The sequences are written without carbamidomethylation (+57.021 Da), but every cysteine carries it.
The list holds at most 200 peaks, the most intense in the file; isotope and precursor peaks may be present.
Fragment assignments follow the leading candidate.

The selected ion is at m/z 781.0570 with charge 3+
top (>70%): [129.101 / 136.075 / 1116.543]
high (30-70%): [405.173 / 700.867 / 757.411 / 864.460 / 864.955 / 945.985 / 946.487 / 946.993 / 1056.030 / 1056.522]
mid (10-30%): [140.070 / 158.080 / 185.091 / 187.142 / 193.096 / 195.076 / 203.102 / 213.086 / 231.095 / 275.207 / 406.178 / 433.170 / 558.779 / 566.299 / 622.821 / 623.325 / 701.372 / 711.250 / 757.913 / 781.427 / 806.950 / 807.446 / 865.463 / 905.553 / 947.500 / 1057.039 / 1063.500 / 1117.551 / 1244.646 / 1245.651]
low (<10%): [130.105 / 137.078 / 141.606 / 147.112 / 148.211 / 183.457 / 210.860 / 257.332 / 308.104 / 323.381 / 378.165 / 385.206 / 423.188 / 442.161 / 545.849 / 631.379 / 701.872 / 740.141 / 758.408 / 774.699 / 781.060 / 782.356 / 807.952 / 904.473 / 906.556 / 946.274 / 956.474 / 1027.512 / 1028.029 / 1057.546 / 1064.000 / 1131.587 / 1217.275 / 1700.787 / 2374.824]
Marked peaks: 136.075 imm. Y; 129.101 y1-H2O; 1116.543 y10; 945.985 y17++; 946.487 y17++ iso1; 864.955 y16++ iso1; 864.460 y16++; 1056.030 y19++; 946.993 y17++ iso2; 757.411 y14++; 700.867 y13++; 1117.551 y10 iso1; 433.170 b4-H2O; 203.102 a2; 865.463 y16++ iso2; 757.913 y14++ iso1; 807.446 y15++ iso1; 701.372 y13++ iso1; 213.086 b2-H2O; 806.950 y15++; 947.500 y17++ iso3; 623.325 y11++ iso1; 1244.646 y11; 231.095 b2; 622.821 y11++; 558.779 y10++; 275.207 y2; 711.250 b6-H2O; 1245.651 y11 iso1; 904.473 y8; 1027.512 y18++; 147.112 y1; 385.206 internal-DVLG; 758.408 y14++ iso2; 378.165 internal-YDV; 701.872 y13++ iso2; 807.952 y15++ iso2; 631.379 y5; 442.161 internal-YYD; 137.078 imm. Y iso1; 130.105 y1-H2O iso1
Proposed sequence: ETGYYDVLGVKPDASDNELKK (secure, 99%)
Modified residues: none
Elemental formula: C103H161N25O37
Error: +0.3 ppm
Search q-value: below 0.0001
Source protein: DNaJ domain (Prokaryotic heat shock protein) (dnj-12, O45502)
Residues: 4-24

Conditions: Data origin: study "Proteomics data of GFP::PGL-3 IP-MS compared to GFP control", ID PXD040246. Sample: Caenorhabditis elegans. Conditions of this sample: material: embryos; treatment: heat stress (26 °C); extract: GFP-Trap immunoprecipitation. Proteins were subjected to digestion with trypsin. Spectra were acquired by HCD fragmentation; the instrument was Orbitrap Exploris 480.